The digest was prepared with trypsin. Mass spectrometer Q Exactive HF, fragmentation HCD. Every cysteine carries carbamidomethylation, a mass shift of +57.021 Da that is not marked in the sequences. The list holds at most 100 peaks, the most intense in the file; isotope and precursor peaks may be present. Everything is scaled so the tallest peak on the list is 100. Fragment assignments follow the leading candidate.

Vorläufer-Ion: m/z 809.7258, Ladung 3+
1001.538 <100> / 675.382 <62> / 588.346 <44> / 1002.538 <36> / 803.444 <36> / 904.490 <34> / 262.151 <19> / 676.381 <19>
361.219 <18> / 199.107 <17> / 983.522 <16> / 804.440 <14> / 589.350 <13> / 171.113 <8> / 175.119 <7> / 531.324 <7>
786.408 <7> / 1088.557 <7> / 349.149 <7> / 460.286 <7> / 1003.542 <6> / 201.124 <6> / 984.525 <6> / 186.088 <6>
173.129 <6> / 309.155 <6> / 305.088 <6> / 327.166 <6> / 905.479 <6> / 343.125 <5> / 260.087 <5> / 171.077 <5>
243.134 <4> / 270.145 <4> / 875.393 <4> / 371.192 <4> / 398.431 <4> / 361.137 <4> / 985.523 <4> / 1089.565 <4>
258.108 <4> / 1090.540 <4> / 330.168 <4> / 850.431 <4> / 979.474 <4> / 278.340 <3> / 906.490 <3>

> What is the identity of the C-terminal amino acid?
R, that is, arginine.

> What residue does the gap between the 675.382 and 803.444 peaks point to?
The separation is 128.062, consistent with glutamine (Q) at residue mass 128.059.

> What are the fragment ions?
175.119 y1 +R
262.151 y2 +S
361.219 y3 +V
460.286 y4 +V
531.324 y5 +A
588.346 y6 +G
675.382 y7 +S
803.444 y8 +Q
904.490 y9 +T
1001.538 y10 +P
1088.557 y11 +S
201.124 b2 +LS
850.431 b8
979.474 b9 +E
786.408 y8-NH3
983.522 y10-H2O
270.145 b3-H2O
371.192 b4-H2O
173.129 a2
171.113 int. AV
186.088 int. GQ
199.107 int. PT
243.134 int. LE
260.087 int. SGD
309.155 int. PTQ-H2O
327.166 int. PTQ
330.168 int. LES
349.149 int. YGQ
361.137 int. SGDT
589.350 y6 M+1
676.381 y7 M+1
804.440 y8 M+1
984.525 y10-H2O M+1
985.523 y10-H2O M+2
1002.538 y10 M+1
1003.542 y10 M+2
1089.565 y11 M+1

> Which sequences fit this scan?
LSSTYGQLESGDTSPTQSGAVVSR [99%]

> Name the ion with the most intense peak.
mz=1001.538; ion=y10; description=the last 10 residues (PTQSGAVVSR), charge 1+